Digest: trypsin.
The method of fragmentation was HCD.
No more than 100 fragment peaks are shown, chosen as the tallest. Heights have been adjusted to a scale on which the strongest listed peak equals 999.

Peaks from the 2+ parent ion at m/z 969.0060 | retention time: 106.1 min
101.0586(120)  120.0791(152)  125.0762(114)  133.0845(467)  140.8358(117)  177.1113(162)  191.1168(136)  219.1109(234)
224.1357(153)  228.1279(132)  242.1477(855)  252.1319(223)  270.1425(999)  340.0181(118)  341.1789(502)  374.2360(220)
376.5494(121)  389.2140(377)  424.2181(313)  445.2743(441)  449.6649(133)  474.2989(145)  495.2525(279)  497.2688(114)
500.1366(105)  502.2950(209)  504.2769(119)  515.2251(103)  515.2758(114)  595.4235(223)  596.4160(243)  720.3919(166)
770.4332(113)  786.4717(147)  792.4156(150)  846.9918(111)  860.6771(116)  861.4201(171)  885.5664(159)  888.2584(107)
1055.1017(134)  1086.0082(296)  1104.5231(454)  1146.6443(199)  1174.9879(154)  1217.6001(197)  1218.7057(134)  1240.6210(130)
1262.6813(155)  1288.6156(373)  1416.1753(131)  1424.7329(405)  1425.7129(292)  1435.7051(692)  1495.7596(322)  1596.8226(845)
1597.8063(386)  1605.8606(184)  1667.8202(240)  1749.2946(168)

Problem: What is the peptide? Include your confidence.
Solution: (+42.01)-NLATAYDNFVELVANLK
Reliability: secure

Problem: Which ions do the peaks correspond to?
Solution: imm F (120.0791); a2 (242.1477); b2-H2O (252.1319); b2 (270.1425); b3 (341.1789); y3 (374.2360); b4-H2O (424.2181); y4 (445.2743); b5-H2O (495.2525); y7 (786.4717); y10 (1146.6443); y12 (1424.7329); y13 (1495.7596); y14 (1596.8226)

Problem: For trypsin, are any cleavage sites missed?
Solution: None were missed.

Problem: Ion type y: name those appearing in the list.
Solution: y3, y4, y7, y10, y12, y13 and y14.

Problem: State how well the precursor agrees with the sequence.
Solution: The theoretical m/z is 969.0044, which gives an error of +1.7 ppm.